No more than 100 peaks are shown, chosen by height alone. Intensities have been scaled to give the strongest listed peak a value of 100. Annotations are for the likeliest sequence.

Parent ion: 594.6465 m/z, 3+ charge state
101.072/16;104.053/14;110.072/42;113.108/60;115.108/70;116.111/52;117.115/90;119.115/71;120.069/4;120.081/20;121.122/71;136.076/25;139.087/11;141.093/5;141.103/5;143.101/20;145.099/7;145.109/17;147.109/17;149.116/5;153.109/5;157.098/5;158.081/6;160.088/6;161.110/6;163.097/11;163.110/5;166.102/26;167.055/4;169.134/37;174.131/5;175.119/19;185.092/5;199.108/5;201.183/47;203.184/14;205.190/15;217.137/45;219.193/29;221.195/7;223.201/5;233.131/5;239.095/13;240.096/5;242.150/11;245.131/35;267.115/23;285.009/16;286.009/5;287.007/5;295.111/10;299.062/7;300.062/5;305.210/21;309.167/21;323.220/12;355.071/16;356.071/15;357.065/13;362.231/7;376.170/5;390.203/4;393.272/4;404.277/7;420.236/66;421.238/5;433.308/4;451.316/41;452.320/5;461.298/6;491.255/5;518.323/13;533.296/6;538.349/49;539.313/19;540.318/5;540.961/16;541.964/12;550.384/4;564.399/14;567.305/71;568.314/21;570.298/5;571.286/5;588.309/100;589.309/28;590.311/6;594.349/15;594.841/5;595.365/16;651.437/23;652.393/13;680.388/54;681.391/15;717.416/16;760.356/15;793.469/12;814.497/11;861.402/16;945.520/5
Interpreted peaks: 175.12 y1, 390.20 y4, 491.26 y5, 588.31 y6, 760.36 y8, 861.40 y9, 420.24 b1, 567.31 b2, 680.39 b3, 793.47 b4, 570.30 y6-H2O, 571.29 y6-NH3, 539.31 a2, 652.39 a3, 101.07 imm(Q), 305.21 intact tag, 113.11 tag reporter, 115.11 tag reporter, 116.11 tag reporter, 117.12 tag reporter, 119.12 tag reporter, 121.12 tag reporter, 421.24 b1 iso1, 540.32 a2 iso1, 589.31 y6 iso1, 590.31 y6 iso2, 681.39 b3 iso1
Assignment: (itraq8)-DFIIQTGDPTGTGR (99%)
Monoisotopic mass: 1780.9262 Da; Error: -4.8 ppm; Share of listed intensity explained: 48%; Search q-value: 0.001; Observed mass: 1780.918 Da

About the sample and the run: Protein digestion was performed with trypsin. Data acquired on Q Exactive.